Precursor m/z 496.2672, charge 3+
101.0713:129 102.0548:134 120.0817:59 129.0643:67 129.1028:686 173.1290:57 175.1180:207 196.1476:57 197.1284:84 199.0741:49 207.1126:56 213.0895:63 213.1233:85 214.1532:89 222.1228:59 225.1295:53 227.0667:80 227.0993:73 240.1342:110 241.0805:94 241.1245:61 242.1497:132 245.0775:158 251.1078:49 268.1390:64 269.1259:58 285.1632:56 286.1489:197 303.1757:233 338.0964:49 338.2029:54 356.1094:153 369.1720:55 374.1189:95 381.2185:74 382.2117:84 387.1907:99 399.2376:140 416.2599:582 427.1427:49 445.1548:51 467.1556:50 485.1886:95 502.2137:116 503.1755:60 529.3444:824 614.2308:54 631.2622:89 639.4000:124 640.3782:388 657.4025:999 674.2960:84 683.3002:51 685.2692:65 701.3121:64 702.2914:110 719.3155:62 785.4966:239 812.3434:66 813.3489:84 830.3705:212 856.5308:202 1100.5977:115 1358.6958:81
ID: KEEDEAKQILQR [99%]
Mods: none | Molecular formula: C62H107N19O23 | Calculated mass: 1485.7787 Da | Backbone bonds with an ion: 10 of 11 | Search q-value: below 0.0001
Assigned peaks:
y5	657.4025
y4	529.3444
y3	416.2599
y5-NH3	640.3782
y6	785.4966
y2	303.1757
y1	175.1180
y7	856.5308
y2-NH3	286.1489
internal-ED	245.0775
internal-EED-H2O	356.1094
y3-NH3	399.2376
imm. E	102.0548
internal-QI	242.1497
imm. Q	101.0713
b4	502.2137
y9	1100.5977
b2-H2O	240.1342
b6	702.2914
b3	387.1907
b4-NH3	485.1886
internal-EED	374.1189
b5	631.2622
internal-QI-CO	214.1532
b7-NH3	813.3489
a6	674.2960
y11	1358.6958
internal-ED-H2O	227.0667
b6-NH3	685.2692
b3-H2O	369.1720
b5-NH3	614.2308
internal-EDEA	445.1548

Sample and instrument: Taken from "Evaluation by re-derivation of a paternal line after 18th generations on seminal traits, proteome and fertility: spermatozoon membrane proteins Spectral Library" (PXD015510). The sample was taken from Oryctolagus cuniculus cuniculus. The study asks whether 18 generations of selection for daily growth in a paternal rabbit line changed seminal traits, seminal plasma and sperm proteome, and fertility, comparing two groups re-derived from vitrified embryos. This dataset is the spectral library for spermatozoon membrane proteins, built from a pool of all membrane samples. Pooled sperm membrane protein extracts resolved by 1D SDS-PAGE, 5 gel slices in-gel trypsin digested; nanoLC C18 30-min gradient on TripleTOF 5600, data-dependent acquisition for SWATH spectral library. The sample: strain: paternal line R; material: spermatozoa. The proteins were cleaved with trypsin. Spectra from TripleTOF 5600.